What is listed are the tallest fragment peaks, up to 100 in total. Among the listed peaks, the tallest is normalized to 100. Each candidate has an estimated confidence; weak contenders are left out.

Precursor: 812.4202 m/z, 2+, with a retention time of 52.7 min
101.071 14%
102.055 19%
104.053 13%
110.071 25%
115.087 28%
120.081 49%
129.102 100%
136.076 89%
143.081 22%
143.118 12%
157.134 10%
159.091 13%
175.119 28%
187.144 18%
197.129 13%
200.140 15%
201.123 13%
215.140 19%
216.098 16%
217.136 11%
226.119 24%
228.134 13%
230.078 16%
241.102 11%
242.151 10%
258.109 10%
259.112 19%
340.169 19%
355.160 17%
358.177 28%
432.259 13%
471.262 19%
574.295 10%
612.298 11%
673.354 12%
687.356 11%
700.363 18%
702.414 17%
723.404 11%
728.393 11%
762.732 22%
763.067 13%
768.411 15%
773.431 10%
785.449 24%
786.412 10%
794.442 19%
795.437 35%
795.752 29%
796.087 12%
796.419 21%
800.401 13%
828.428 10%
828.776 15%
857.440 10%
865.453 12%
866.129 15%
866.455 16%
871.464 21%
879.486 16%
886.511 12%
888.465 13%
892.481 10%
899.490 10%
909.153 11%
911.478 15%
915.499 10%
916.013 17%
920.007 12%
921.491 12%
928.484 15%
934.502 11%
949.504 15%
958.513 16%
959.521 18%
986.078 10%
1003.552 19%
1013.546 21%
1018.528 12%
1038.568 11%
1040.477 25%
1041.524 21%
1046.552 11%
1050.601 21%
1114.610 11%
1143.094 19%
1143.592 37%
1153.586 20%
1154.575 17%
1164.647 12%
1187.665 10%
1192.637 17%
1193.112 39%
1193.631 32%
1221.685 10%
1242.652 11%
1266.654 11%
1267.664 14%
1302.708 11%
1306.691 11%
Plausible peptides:
1. [+26.0157]-MTVLLEEAVNSYTK | 35%
Neutral mass: 1622.826 Da
Ion assignments: y1-18 = 129.102 | immonium Y = 136.076 | b3 = 358.177 | y9 = 1040.477 | y10 = 1153.586 | b3-18 = 340.169 | b2 = 259.112 | b4 = 471.262 | immonium E = 102.055 | y11+i = 1267.664 | immonium M = 104.053 | b2-18 = 241.102 | y5 = 612.298 | y11 = 1266.654

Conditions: The sample originates from Akkermansia muciniphila ATCC BAA-835. Experimental condition: strain: MucT (ATCC BAA-835); material: cells; medium: basal medium; treatment: vehicle control; time: 12 h. Digestion enzyme: trypsin. MS2 spectra: HCD, acquired on Orbitrap Exploris 480.